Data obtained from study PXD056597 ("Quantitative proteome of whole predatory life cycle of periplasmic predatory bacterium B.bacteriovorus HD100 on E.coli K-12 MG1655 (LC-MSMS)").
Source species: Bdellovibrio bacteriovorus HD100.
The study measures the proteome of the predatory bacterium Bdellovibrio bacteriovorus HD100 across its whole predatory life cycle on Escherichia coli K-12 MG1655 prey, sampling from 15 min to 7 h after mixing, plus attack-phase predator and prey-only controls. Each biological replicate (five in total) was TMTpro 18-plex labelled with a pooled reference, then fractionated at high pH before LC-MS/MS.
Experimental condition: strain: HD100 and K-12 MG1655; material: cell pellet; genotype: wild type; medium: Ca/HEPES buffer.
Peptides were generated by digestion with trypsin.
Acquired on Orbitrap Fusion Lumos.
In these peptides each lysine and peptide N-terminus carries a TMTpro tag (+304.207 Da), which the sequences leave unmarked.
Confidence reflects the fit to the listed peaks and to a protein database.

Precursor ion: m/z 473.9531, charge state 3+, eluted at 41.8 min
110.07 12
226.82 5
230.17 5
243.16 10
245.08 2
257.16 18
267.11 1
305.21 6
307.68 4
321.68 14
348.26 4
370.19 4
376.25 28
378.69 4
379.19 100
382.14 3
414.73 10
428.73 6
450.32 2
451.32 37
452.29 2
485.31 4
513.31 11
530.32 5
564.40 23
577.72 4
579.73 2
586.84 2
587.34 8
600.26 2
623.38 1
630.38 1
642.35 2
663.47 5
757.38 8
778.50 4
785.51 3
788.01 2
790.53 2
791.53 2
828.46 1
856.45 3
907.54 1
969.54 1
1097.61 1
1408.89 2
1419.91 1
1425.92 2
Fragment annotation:
| m/z | ion |
|---|---|
| 451.32 | y1 |
| 564.40 | y2 |
| 663.47 | y3 |
| 778.50 | y4 |
| 907.54 | y5 |
| 376.25 | b1 |
| 513.31 | b2 |
| 257.16 | b2++ |
| 642.35 | b3 |
| 321.68 | b3++ |
| 757.38 | b4 |
| 379.19 | b4++ |
| 856.45 | b5 |
| 428.73 | b5++ |
| 969.54 | b6 |
| 370.19 | b4-H2O++ |
| 348.26 | a1 |
| 485.31 | a2 |
| 828.46 | a5 |
| 245.08 | internal ED |
| 267.11 | internal HE |
| 382.14 | internal HED |
| 110.07 | imm H |
| 305.21 | tag ion |
Sequence: AHEDVIK 0.50; AHEDVLK 0.50
Mass alone cannot separate the I and L versions.
Measured neutral mass: 1418.837 Da